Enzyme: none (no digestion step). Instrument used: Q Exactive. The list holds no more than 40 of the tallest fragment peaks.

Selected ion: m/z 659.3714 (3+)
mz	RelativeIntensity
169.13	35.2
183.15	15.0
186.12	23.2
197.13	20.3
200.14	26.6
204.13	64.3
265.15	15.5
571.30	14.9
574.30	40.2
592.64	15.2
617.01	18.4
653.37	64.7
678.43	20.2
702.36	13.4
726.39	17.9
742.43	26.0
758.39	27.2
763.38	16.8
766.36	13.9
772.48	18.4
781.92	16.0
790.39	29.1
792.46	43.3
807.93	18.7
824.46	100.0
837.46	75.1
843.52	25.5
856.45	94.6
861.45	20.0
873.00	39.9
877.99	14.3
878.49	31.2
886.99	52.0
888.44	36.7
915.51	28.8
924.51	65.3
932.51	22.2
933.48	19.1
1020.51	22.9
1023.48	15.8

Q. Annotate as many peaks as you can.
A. y2 at 204.13, y7 at 772.48, y8 at 843.52, b6 at 763.38, b8 at 933.48, b9 at 1020.51, b15++ at 837.46, b16++ at 886.99, b17++ at 915.51, y2-H2O at 186.12, b2-H2O at 197.13, b16-H2O++ at 877.99, b16-NH3++ at 878.49, prec-H2O+++ at 653.37

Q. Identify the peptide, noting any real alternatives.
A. LTNDRYVASLAARNKVGK
Chance of being right: 99%
Not ruled out: none close

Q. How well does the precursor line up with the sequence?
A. The computed m/z is 659.3727; the error is therefore -2.0 ppm.